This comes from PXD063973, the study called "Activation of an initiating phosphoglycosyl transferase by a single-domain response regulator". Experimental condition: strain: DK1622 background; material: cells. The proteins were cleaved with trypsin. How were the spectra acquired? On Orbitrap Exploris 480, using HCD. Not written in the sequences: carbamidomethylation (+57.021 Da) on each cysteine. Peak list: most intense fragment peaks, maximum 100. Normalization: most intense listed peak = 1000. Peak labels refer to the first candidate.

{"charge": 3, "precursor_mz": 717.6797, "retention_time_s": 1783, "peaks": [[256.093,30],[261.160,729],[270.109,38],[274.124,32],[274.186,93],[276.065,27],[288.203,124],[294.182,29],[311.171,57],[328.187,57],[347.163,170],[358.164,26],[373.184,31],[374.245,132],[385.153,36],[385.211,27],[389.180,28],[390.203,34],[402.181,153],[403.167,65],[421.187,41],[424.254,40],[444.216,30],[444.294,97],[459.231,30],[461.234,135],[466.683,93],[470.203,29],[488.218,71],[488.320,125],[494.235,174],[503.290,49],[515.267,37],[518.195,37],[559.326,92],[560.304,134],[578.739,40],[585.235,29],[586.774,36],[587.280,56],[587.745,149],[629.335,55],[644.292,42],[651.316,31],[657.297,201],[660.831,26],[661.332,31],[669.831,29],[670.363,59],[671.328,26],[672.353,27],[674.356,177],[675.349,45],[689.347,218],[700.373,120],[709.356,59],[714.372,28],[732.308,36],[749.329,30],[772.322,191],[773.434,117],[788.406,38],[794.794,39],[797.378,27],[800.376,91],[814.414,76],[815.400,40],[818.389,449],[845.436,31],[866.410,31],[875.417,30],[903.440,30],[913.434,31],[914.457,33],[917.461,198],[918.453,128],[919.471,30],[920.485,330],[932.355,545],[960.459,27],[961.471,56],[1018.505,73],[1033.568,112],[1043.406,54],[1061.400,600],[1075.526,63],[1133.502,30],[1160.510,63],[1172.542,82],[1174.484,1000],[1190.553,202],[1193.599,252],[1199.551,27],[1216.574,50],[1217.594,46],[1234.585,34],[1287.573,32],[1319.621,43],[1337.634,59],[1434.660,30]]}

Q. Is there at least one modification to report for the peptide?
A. Yes. Modification list: deamidation on N10.

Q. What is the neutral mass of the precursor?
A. 2150.017 Da, where the mass equals 3 times (m/z − 1.00728).

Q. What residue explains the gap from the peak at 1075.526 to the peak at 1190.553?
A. The peaks are 115.027 apart, matching asparagine (N) with deamidation with residue mass 115.027.

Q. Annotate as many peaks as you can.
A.
y4: 461.234
y5 +V: 560.304
y6 +E: 689.347
y7 +E: 818.389
y8 +V: 917.461
y8²⁺: 459.231
y9 +T: 1018.505
y10 +G: 1075.526
y11 +N(+0.98): 1190.553
y12 +F: 1337.634
b3 +VID: 328.187
b4 +G: 385.211
b6 +PF: 629.335
b7 +A: 700.373
b8 +N: 814.414
b9 +F: 961.471
b12 +N(+0.98)GT: 1234.585
y4-NH3: 444.216
y6-H2O: 671.328
y7-H2O: 800.376
y11-H2O: 1172.542
y11-H2O²⁺: 586.774
y12-H2O: 1319.621
y13-NH3: 1434.660
y16-NH3²⁺: 875.417
b8-NH3: 797.378
b12-H2O: 1216.574
int DGP: 270.109
int VEE: 358.164

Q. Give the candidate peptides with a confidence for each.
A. VIDGPFANFN(+0.98)GTVEEVNAEK
Match confidence: near certain, 99%
Alternative assignments: none

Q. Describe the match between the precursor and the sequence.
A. Referenced to the computed m/z of 717.6795, the error is +0.2 ppm.

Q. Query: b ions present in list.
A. b3, b4, b6, b7, b8, b9 and b12.